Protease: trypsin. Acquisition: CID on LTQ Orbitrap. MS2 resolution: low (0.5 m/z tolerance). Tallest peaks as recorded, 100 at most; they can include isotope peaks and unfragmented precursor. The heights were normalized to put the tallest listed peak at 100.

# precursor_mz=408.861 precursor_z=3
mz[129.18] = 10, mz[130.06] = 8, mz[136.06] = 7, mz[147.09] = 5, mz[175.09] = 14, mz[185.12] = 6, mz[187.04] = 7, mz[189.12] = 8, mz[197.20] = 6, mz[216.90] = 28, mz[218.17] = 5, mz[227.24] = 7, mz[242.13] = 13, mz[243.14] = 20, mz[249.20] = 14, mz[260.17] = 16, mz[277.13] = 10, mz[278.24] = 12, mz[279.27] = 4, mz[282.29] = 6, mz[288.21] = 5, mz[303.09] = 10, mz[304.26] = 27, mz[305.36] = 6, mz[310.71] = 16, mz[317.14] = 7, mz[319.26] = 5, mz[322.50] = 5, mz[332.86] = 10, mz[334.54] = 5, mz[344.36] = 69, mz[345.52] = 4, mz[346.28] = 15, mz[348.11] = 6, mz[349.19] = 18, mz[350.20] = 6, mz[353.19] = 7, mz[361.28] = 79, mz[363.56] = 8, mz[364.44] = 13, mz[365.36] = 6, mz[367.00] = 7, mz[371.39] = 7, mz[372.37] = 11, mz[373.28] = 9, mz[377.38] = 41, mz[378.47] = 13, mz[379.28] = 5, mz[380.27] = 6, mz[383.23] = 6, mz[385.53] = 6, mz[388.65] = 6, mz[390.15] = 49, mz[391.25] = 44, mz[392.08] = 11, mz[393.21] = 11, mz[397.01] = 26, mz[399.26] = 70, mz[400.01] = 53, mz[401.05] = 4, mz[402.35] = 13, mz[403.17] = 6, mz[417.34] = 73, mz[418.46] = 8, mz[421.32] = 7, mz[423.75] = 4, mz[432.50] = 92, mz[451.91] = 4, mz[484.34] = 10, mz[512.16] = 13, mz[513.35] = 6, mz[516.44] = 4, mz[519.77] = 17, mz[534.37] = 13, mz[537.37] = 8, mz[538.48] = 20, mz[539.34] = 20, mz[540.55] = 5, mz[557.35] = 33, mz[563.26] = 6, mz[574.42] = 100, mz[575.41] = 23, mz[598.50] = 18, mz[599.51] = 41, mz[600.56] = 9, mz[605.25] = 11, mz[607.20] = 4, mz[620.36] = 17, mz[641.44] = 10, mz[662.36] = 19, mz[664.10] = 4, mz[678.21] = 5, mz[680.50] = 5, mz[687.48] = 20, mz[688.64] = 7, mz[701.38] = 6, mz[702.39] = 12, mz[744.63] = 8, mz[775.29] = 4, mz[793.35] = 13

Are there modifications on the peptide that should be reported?
No, none.

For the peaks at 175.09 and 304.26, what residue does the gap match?
A difference of 129.17 is observed; it matches glutamate (E), residue mass 129.04.

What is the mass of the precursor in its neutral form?
It is 1223.561 Da, since (m/z − 1.00728) × 3 gives that value.

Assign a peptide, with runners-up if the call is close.
#1 GEAYIAGMAGER | 99%

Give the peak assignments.
136.06 = immonium Y; 175.09 = y1; 216.90 = y4++; 304.26 = y2; 310.71 = y6++; 346.28 = y7++; 361.28 = y3; 421.32 = b4; 432.50 = y4 or b9++; 484.34 = y9++; 519.77 = y10++; 534.37 = b5; 563.26 = y5; 620.36 = y6; 662.36 = b7; 793.35 = b8

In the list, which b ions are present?
b4, b5, b7 and b8.